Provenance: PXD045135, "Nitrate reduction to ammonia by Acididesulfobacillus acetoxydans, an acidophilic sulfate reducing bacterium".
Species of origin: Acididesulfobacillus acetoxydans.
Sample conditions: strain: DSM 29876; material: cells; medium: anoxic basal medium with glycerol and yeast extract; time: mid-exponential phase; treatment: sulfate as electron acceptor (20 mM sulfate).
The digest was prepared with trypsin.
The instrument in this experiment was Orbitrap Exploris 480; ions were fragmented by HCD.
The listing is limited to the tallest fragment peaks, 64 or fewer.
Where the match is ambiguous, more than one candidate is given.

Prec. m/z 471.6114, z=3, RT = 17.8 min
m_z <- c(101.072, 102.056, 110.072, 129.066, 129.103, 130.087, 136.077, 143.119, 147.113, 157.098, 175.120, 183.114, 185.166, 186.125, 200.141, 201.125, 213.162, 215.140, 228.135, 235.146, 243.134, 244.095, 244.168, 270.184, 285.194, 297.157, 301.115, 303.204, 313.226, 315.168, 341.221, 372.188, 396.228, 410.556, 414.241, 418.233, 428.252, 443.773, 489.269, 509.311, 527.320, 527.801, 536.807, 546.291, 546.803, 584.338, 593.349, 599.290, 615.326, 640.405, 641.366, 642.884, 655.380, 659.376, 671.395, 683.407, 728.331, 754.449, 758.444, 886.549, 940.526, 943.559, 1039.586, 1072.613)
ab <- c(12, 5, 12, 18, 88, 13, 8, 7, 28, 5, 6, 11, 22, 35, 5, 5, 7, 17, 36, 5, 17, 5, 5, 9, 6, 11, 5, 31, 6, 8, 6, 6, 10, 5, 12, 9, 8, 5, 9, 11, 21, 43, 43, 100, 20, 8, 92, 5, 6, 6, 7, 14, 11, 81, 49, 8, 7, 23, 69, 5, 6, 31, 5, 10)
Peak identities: [(101.072, "a2"), (102.056, "immonium E"), (129.066, "b2"), (129.103, "y1-H2O"), (130.087, "y1-NH3"), (147.113, "y1"), (157.098, "internal GV"), (185.166, "internal VL-CO"), (186.125, "internal GK"), (200.141, "a3"), (213.162, "internal VL"), (215.140, "internal LE-CO"), (228.135, "b3"), (243.134, "internal LE"), (244.095, "internal GAD"), (270.184, "internal GVL"), (285.194, "y3-H2O"), (297.157, "internal EGK-H2O"), (301.115, "internal GADG"), (303.204, "y3"), (313.226, "a4"), (315.168, "internal EGK"), (341.221, "b4"), (418.233, "y4"), (428.252, "internal LEGK"), (443.773, "y9++"), (489.269, "y5"), (527.801, "y11-H2O++"), (536.807, "y11++"), (546.291, "y6"), (546.803, "b12-H2O++"), (584.338, "y12-H2O++"), (593.349, "y12++"), (641.366, "y7-H2O"), (642.884, "y13++"), (655.380, "b7"), (659.376, "y7"), (671.395, "y14++"), (754.449, "b8"), (758.444, "y8"), (943.559, "y10"), (1072.613, "y11")]
Proposed peptide: AGVLEGKVIGADGVK - 99%
Molecular formula: C62H109N17O20
Calculated monoisotopic mass: 1411.8035 Da
Precursor error: +6.3 ppm
Explained intensity: 86%
Bonds covered: 13 of 14
Measured neutral mass: 1411.812 Da